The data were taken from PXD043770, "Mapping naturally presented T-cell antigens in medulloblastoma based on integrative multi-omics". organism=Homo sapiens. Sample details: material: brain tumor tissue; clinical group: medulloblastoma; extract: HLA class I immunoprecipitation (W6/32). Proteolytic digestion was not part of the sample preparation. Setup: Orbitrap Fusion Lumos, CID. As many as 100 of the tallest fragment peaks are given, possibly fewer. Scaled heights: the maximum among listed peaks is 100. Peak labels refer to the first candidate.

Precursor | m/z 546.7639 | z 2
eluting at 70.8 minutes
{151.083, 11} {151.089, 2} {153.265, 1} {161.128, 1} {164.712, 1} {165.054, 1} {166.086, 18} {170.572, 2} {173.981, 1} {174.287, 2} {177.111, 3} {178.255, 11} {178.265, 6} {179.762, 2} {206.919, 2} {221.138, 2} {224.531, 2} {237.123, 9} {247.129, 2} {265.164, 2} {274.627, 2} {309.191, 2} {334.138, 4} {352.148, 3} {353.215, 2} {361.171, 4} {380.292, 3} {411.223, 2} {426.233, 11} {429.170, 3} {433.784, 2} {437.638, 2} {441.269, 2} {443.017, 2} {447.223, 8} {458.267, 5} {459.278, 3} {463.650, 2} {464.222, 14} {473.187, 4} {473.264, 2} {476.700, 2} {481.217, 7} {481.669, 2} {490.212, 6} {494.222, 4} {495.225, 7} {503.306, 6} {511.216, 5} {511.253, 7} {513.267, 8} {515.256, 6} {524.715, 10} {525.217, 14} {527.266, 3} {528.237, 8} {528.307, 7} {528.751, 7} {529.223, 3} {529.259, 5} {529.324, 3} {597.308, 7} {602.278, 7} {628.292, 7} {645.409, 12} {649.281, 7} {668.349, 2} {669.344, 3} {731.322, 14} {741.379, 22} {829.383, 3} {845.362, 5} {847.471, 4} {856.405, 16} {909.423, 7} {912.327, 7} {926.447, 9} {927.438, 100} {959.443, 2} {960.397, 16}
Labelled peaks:
y1	166.086
y2	237.123
y3	352.148
b4	426.233
b5	513.267
b6	628.292
b7	741.379
b8	856.405
b9	927.438
y3-H2O	334.138
y4-H2O	447.223
y6-H2O	649.281
b9-H2O	909.423
Sequence: SPIQSDLDAF
Estimated confidence: 99%
Chemical formula: C48H73N11O18
Monoisotopic mass: 1091.5135 Da
Precursor mass error: -0.2 ppm
Matched intensity: 41%
Bond coverage: 6 of 9
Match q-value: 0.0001
Protein match: Class E basic helix-loop-helix protein 41 (BHLHE41, Q9C0J9)
Residues: 122-131
Precursor neutral mass: 1091.513 Da
Stretches of unproven order: S1-Q4